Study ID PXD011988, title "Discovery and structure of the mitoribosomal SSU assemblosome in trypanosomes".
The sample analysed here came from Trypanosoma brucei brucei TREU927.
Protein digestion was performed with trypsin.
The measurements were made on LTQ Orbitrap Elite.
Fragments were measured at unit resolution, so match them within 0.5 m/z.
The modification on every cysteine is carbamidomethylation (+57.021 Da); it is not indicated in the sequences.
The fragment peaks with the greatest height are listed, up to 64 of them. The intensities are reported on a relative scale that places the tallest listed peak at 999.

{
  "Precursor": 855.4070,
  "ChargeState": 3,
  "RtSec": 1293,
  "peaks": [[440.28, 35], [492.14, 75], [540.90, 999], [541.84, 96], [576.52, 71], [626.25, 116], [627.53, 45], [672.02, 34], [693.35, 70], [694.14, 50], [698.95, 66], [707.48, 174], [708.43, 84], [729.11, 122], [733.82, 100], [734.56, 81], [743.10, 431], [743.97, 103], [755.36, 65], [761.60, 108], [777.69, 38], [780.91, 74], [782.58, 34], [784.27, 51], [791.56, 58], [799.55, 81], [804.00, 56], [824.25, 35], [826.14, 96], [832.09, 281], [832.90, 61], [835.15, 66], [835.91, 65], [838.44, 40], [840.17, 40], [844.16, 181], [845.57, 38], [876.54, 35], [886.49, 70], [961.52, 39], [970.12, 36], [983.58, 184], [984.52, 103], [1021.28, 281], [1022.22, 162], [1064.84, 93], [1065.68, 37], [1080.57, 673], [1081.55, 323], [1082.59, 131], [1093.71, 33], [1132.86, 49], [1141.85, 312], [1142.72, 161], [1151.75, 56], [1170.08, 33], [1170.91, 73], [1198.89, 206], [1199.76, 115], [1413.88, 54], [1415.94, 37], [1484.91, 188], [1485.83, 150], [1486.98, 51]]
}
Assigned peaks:
440.28 y(3)
540.90 y(9)^2
576.52 y(10)^2
626.25 y(5) or b(14)^2
707.48 b(15)^2
729.11 y(20)^3
743.10 b(16)^2
755.36 y(6)
761.60 y(21)^3
782.58 b(17)-H2O^2
799.55 y(23)^3
832.09 y(24)^3
840.17 b(18)^2
876.54 b(10)
886.49 y(7)
970.12 b(20)^2
983.58 y(8)
984.52 y(8)+i
1021.28 y(18)^2
1064.84 y(19)^2
1080.57 y(9)
1081.55 y(9)+i
1141.85 y(21)^2
1151.75 y(10)
1170.08 y(22)^2
1198.89 y(23)^2
1413.88 b(15)
1484.91 b(16)
1485.83 b(16)+i
Best candidate: APGGPGSPVRGPGYYAPPMEGEHQR, confident
Chemical formula: C112H166N34O34S
Backbone bonds with an ion: 15 of 24
Residues the ladder does not order: P8-R10, G11-Y15, G21-E22, H23-R25